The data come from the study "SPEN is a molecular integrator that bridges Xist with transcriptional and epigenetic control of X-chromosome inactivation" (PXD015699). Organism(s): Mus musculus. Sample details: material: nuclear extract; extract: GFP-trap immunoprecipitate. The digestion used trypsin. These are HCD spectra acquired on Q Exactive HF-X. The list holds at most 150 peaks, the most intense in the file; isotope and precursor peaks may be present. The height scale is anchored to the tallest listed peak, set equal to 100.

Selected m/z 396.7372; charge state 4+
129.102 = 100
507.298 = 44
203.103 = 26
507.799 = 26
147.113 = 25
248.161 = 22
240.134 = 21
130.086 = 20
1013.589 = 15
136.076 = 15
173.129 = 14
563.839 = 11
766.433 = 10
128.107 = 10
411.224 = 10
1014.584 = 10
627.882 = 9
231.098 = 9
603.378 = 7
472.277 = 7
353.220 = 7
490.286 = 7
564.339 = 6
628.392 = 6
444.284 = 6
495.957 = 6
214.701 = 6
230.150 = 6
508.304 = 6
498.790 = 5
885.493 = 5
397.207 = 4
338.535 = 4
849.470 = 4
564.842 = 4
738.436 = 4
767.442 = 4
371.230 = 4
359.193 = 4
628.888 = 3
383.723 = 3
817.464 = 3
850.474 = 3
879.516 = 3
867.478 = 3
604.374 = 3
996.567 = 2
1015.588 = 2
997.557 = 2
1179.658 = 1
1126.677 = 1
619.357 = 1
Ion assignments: 147.113 -> y1, 248.161 -> y2, 411.224 -> y3, 817.464 -> y6, 1013.589 -> y8, 507.298 -> y8^2, 338.535 -> y8^3, 1126.677 -> y9, 563.839 -> y9^2, 627.882 -> y10^2, 129.102 -> y1-H2O, 130.086 -> y1-NH3, 230.150 -> y2-H2O, 996.567 -> y8-NH3, 498.790 -> y8-NH3^2, 173.129 -> a2, 203.103 -> internal TE-CO, 231.098 -> internal TE, 353.220 -> internal EKI-H2O, 359.193 -> internal TEK, 371.230 -> internal EKI, 472.277 -> internal TEKI, 490.286 -> internal PVRH, 766.433 -> internal PVRHLY, 136.076 -> immonium Y, 507.799 -> y8^2 13C, 508.304 -> y8^2 13C2, 564.339 -> y9^2 13C, 564.842 -> y9^2 13C2, 767.442 -> internal PVRHLY 13C, 1014.584 -> y8 13C, 1015.588 -> y8 13C2
Rank 1: VTEKIPVRHLYTK
Probability: 99%
Alternative assignments: none close
Modified residues: none; Share of listed intensity explained: 81%; Protein: Heterogeneous nuclear ribonucleoprotein U (Hnrnpu, Q8VEK3); Organism: Mus musculus